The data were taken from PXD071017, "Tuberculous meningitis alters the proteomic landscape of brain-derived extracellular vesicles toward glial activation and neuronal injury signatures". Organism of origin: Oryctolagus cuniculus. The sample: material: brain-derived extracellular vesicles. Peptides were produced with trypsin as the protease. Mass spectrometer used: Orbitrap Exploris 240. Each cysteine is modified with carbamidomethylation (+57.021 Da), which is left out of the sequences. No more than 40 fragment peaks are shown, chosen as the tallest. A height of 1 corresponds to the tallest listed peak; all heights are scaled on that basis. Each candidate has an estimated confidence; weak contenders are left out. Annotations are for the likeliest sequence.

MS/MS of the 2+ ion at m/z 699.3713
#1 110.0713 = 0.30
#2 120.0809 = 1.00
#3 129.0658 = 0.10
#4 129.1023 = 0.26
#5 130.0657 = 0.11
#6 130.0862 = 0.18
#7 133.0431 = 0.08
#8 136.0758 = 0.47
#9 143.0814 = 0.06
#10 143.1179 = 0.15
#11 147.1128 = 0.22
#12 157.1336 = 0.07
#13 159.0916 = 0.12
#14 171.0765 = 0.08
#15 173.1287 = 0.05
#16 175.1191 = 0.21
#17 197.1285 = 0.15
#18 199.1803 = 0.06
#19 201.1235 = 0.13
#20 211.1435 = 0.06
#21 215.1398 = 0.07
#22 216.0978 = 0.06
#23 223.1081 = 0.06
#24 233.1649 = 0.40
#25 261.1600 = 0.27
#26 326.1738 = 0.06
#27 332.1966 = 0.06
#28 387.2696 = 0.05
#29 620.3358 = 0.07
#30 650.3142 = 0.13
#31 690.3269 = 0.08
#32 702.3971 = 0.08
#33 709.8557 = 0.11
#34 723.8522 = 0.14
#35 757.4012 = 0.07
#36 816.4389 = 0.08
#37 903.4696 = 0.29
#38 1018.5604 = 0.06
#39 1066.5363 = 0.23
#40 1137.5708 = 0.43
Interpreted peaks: [(175.1191, "y1"), (387.2696, "y3"), (702.3971, "y5"), (816.4389, "y6"), (903.4696, "y7"), (1066.5363, "y8"), (1137.5708, "y9"), (261.1600, "b2"), (332.1966, "b3"), (233.1649, "a2"), (120.0809, "imm. F"), (136.0758, "imm. Y"), (159.0916, "imm. W")]
Peptide: LFAYSNWEVLR, good
Modifications: none
Formula: C67H96N16O17
Matched intensity: 56%
Protein: 1,4-alpha-glucan-branching enzyme (GBE1, A0A5F9C8G2)
Species: Oryctolagus cuniculus
Stretches of unproven order: L1-F2, W7-E8, V9-L10